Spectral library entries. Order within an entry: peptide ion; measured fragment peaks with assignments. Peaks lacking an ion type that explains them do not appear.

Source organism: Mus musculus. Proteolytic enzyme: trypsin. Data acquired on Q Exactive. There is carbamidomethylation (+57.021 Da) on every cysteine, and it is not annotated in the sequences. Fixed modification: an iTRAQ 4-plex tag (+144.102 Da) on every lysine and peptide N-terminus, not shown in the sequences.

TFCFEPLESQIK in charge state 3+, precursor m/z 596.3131
#1 291.214|100 = y1
#2 829.368|98 = b5
#3 120.081|81 = immonium F
#4 404.299|70 = y2
#5 553.255|59 = b3
#6 619.389|48 = y4
#7 183.149|31 = int PL-CO
#8 700.326|31 = b4
#9 748.433|31 = y5
#10 672.332|25 = a4
#11 102.055|22 = immonium E
#12 515.333|21 = y3-NH3
#13 211.144|20 = int PL
#14 145.108|19 = cleaved tag
#15 340.186|18 = int EPL
#16 393.225|14 = b2
#17 958.569|13 = y7
#18 525.261|13 = a3
#19 730.424|12 = y5-H2O
#20 801.374|12 = a5
#21 861.515|11 = y6
#22 227.102|10 = int EP
#23 216.098|10 = int SQ
#24 246.157|9 = b1
ID confidence: confident

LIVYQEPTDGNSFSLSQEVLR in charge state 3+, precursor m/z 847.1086
#1 470.345|100 = b3
#2 175.119|75 = y1
#3 371.277|72 = b2
#4 931.517|64 = y8
#5 136.076|54 = immonium Y
#6 258.192|50 = b1
#7 145.108|49 = cleaved tag
#8 731.407|48 = y6
#9 120.081|48 = immonium F
#10 890.512|40 = b6
#11 633.410|33 = b4
#12 761.468|28 = b5
#13 1078.587|25 = y9
#14 844.490|23 = y7
#15 288.203|19 = y2
#16 644.375|18 = y5
#17 345.139|18 = int SQE
#18 171.113|17 = int PT-CO
#19 442.352|16 = a3
#20 1165.636|14 = y10
#21 199.108|14 = int PT
#22 516.316|14 = y4
#23 230.200|13 = a1
#24 387.270|13 = y3
ID confidence: confident

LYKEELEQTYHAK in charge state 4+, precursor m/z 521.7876
#1 291.215|100 = y1
#2 362.252|69 = y2
#3 110.071|39 = immonium H
#4 597.338|37 = b7(2+)
#5 136.076|35 = immonium Y
#6 476.274|34 = b5(2+)
#7 499.311|28 = y3
#8 250.159|27 = y3(2+)
#9 661.367|24 = b8(2+)
#10 532.816|22 = b6(2+)
#11 145.109|17 = cleaved tag
#12 702.886|14 = b9-H2O(2+)
ID confidence: confident

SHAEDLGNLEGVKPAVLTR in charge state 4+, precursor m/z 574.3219
#1 342.657|100 = b5(2+)
#2 656.410|78 = y6
#3 542.852|70 = y9(2+)
#4 684.308|69 = b5
#5 607.373|43 = y10(2+)
#6 175.119|36 = y1
#7 598.367|31 = y10-H2O(2+)
#8 369.200|30 = b2
#9 145.109|29 = cleaved tag
#10 464.807|27 = y7(2+)
#11 749.447|24 = y13(2+)
#12 285.142|21 = b4(2+)
#13 663.916|20 = y11(2+)
#14 427.710|18 = b7(2+)
#15 429.294|17 = int GVK
#16 440.238|16 = b3
#17 854.412|15 = b7
#18 569.281|15 = b4
#19 928.607|14 = y7
#20 968.454|14 = b8
#21 1084.696|14 = y9
#22 333.652|12 = b5-H2O(2+)
#23 110.071|11 = immonium H
#24 484.732|11 = b8(2+)
#25 740.935|10 = y13-NH3(2+)
#26 720.937|10 = y12(2+)
ID confidence: confident

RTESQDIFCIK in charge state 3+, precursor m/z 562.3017
#1 431.213|100 = b6(2+)
#2 291.215|86 = y1
#3 861.419|61 = b6
#4 404.299|31 = y2
#5 120.081|30 = immonium F
#6 564.330|30 = y3
#7 145.108|27 = cleaved tag
#8 711.399|25 = y4
#9 274.187|13 = y1-NH3
#10 373.699|13 = b5(2+)
#11 422.700|9 = b6-NH3(2+)
#12 844.394|9 = b6-NH3
#13 974.503|8 = b7
ID confidence: confident

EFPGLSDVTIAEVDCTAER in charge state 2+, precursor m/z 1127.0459
#1 274.152|100 = b1
#2 636.278|94 = y5
#3 175.119|70 = y1
#4 421.220|63 = b2
#5 246.156|53 = a1
#6 145.109|45 = cleaved tag
#7 470.226|37 = int PGLSD
#8 1050.452|37 = y9
#9 1264.590|36 = y11
#10 575.292|32 = b4
#11 850.374|26 = y7
#12 890.438|24 = b7
#13 1363.643|23 = y12
#14 393.226|18 = a2
#15 268.165|17 = int PGL
#16 1163.536|16 = y10
#17 751.306|16 = y6
#18 155.081|15 = int PG
#19 1565.708|14 = y14
#20 158.092|14 = y1-NH3
#21 979.417|12 = y8
ID confidence: confident